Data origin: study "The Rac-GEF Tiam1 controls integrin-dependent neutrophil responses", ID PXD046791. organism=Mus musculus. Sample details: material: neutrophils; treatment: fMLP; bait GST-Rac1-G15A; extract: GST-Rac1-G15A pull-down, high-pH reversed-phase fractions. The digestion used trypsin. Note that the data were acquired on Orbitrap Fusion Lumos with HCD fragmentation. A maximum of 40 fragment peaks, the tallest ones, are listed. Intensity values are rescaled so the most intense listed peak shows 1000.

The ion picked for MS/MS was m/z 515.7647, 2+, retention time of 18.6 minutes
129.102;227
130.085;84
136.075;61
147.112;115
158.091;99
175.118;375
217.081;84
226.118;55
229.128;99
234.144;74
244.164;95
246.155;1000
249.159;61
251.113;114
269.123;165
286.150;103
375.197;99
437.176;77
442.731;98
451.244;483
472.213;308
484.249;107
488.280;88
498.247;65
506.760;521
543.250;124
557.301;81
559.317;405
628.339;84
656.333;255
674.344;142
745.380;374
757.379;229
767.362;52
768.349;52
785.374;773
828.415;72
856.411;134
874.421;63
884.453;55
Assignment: ERADALEAR
ID confidence: 0.99
PTMs: none | Molecular formula: C41H71N15O16 | Calculated mass: 1029.5203 Da | Intensity explained: 82% | Bonds covered: 8 of 8 | Organism: Mus musculus | Order taken from the database: none
Peak labels: 175.118 y1 | 246.155 y2 | 375.197 y3 | 488.280 y4 | 559.317 y5 | 674.344 y6 | 745.380 y7 | 451.244 y8^2+ | 286.150 b2 | 472.213 b4 | 543.250 b5 | 656.333 b6 | 785.374 b7 | 856.411 b8 | 158.091 y1-NH3 | 229.128 y2-NH3 | 884.453 y8-NH3 | 442.731 y8-NH3^2+ | 269.123 b2-NH3 | 767.362 b7-H2O | 768.349 b7-NH3 | 628.339 a6 | 757.379 a7 | 828.415 a8 | 506.760 precursor-H2O^2+